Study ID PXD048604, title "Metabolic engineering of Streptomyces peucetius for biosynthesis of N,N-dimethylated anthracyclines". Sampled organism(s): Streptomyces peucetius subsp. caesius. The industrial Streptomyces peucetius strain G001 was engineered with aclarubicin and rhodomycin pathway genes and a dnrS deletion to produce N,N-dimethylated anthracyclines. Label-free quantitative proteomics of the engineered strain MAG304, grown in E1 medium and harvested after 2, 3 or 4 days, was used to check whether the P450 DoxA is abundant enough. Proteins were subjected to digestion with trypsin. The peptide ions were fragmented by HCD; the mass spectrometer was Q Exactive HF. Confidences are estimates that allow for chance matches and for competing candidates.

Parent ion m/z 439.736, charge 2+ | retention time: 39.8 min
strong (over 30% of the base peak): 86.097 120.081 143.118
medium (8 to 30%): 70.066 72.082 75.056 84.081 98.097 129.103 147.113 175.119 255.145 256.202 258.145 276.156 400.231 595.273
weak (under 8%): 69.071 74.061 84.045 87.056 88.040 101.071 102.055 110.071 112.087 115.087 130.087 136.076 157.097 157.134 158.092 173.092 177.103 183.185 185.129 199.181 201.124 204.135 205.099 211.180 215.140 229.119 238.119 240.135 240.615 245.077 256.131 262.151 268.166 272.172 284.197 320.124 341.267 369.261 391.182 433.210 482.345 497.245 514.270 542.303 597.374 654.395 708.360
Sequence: [+57.0215]-ILGFDEK (prob. 0.70)
Observed mass: 877.457 Da
Peak assignments: 143.118 (a1); 86.097 (imm. L/I); 120.081 (imm. F); 256.202 (a2); 595.273 (y5); 129.103 (y1-H2O); 258.145 (y2-H2O); 276.156 (y2); 84.081 (imm. K-NH3); 147.113 (y1); 708.360 (y6); 177.103 (internal GF-CO); 205.099 (internal GF); 320.124 (internal GFD); 391.182 (y3); 130.087 (y1-NH3); 245.077 (internal DE); 102.055 (imm. E); 84.045 (imm. E-H2O); 88.040 (imm. D); 284.197 (b2); 433.210 (internal LGFD)